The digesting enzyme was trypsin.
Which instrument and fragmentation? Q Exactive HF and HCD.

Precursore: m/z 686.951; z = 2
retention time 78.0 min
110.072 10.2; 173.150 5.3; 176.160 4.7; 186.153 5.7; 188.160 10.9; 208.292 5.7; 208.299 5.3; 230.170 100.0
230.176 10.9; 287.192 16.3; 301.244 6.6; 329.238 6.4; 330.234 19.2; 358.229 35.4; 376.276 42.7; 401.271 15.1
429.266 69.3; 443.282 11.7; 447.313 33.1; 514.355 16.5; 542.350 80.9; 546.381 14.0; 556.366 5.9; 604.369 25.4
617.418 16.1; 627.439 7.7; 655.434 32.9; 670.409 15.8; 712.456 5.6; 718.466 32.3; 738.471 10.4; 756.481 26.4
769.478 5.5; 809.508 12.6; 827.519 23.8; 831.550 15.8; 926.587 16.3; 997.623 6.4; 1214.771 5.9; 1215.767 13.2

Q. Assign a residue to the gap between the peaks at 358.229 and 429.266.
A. gap=71.037; residue=alanine (A); residue mass=71.037

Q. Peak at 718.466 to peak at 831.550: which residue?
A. That is a gap of 113.084, so it matches leucine or isoleucine (L/I) (residue mass 113.084).

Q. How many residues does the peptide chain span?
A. Residues: 10.

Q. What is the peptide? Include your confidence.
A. [+229.1629]-GAALITAVAK[+229.1629] [high]

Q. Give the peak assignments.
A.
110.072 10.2 unknown; 173.150 5.3 unknown; 176.160 4.7 unknown; 186.153 5.7 unknown; 188.160 10.9 unknown; 208.292 5.7 unknown; 208.299 5.3 unknown; 230.170 100.0 tag ion
230.176 10.9 unknown; 287.192 16.3 b1; 301.244 6.6 unknown; 329.238 6.4 unknown; 330.234 19.2 a2; 358.229 35.4 b2; 376.276 42.7 y1; 401.271 15.1 a3
429.266 69.3 b3; 443.282 11.7 unknown; 447.313 33.1 y2; 514.355 16.5 a4; 542.350 80.9 b4; 546.381 14.0 y3; 556.366 5.9 unknown; 604.369 25.4 unknown
617.418 16.1 y4; 627.439 7.7 a5; 655.434 32.9 b5; 670.409 15.8 unknown; 712.456 5.6 unknown; 718.466 32.3 y5; 738.471 10.4 b6-18; 756.481 26.4 b6
769.478 5.5 unknown; 809.508 12.6 b7-18; 827.519 23.8 b7; 831.550 15.8 y6; 926.587 16.3 b8; 997.623 6.4 b9; 1214.771 5.9 unknown; 1215.767 13.2 unknown

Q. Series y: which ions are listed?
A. y1, y2, y3, y4, y5 and y6.

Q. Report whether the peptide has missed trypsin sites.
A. None present.

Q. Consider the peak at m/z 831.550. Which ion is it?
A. m/z 831.550 = y6; the last 6 residues (ITAVAK), charge 1+.